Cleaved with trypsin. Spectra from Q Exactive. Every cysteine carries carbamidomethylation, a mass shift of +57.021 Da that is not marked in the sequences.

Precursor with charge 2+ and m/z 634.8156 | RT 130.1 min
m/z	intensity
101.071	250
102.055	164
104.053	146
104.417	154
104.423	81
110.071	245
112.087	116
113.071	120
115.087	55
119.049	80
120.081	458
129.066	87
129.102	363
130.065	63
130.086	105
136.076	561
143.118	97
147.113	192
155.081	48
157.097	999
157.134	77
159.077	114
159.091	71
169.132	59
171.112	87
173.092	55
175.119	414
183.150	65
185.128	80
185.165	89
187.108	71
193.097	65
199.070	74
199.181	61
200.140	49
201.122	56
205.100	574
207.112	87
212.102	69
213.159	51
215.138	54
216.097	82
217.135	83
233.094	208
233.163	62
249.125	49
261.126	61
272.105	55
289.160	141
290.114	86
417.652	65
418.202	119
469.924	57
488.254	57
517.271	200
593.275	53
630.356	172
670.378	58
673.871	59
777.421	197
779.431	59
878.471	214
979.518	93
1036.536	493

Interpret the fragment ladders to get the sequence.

The precursor at m/z 634.8156 with charge 2+ has a neutral mass of 1267.617 Da.

The y ions, taken from the C-terminus, build up from water plus a proton (19.018):
y1 175.119: +156.101 = R
y2 289.160: +114.041 = N
y3 418.202: +129.042 = E
y4 517.271: +99.069 = V
y5 630.356: +113.085 = L/I
y6 777.421: +147.065 = F
y7 878.471: +101.050 = T
y8 979.518: +101.047 = T
y9 1036.536: +57.018 = G
The gap from the last y ion to the whole peptide (MH+) is 232.09, which corresponds to maybe M + T; order not shown

b ladder, read from the N-terminal end, beginning with a proton (1.007):
b2 233.094: +232.087 = maybe M + T; order not shown
b3 290.114: +57.020 = G

Combined: <232.087>GTTFLVENR. These steps give only the mass of each gap. I and L are not distinguished.

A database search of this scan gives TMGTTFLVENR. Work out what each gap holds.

TM weighs 232.088, for the gap of 232.087.
Total: 1267.623 Da calculated, 1267.617 Da from the precursor.

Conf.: 0.99
Peak labels: y1+ = 175.119 | y2+ = 289.160 | y3+ = 418.202 | y4+ = 517.271 | y5+ = 630.356 | y6+ = 777.421 | y7+ = 878.471 | y8+ = 979.518 | y9+ = 1036.536 | b2+ = 233.094 | b3+ = 290.114 | b3-H2O+ = 272.105 | a2+ = 205.100 | imm(E) = 102.055 | imm(M) = 104.053 | imm(R-NH3) = 112.087 | imm(F) = 120.081